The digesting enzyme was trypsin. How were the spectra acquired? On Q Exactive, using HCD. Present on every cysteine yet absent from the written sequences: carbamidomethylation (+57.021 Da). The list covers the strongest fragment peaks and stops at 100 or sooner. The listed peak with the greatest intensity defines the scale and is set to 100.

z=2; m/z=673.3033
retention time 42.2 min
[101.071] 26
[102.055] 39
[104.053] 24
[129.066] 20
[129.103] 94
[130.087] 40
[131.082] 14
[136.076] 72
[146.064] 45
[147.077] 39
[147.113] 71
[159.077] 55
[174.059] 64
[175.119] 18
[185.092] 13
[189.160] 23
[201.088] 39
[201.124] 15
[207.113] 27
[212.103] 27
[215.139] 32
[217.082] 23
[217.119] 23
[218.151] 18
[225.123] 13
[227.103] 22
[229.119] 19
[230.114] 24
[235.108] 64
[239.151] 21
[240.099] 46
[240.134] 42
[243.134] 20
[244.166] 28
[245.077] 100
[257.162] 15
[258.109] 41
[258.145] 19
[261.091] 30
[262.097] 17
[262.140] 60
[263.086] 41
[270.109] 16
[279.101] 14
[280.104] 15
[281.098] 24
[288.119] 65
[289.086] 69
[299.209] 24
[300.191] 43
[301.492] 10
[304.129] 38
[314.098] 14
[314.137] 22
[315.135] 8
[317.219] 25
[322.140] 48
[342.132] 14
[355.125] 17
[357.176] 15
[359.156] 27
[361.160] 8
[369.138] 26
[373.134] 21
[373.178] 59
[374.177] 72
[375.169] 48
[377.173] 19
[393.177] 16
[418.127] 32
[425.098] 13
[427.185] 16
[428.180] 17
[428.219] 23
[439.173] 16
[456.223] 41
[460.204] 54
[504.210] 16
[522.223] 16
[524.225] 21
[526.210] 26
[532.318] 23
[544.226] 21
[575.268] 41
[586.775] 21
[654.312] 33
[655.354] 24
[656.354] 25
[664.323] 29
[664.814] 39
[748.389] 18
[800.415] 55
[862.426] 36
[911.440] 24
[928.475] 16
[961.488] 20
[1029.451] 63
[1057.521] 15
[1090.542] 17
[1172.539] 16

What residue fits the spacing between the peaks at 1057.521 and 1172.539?
The difference is 115.018, which corresponds to aspartate (D), residue mass 115.027.

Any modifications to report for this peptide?
Yes. Mods: acetylation on the N-terminus.

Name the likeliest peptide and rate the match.
(+42.01)-MDEQKPPSEDK (99%)

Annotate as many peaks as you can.
101.071 is imm(Q), 102.055 is imm(E), 104.053 is imm(M), 129.103 is y1-H2O, 130.087 is y1-NH3, 146.064 is a1, 147.113 is y1, 174.059 is b1, 261.091 is a2, 262.140 is y2, 289.086 is b2, 314.137 is internal PSE, 355.125 is internal DEQ-H2O, 373.134 is internal DEQ, 418.127 is b3, 456.223 is y8-NH3++, 460.204 is y4-H2O, 575.268 is y5, 586.775 is y10++, 654.312 is y6-H2O, 800.415 is y7, 911.440 is y8-NH3, 928.475 is y8, 1057.521 is y9, 1172.539 is y10

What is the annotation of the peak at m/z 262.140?
m/z 262.140 = y2; the last 2 residues (DK), charge 1+.

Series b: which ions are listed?
b1, b2 and b3.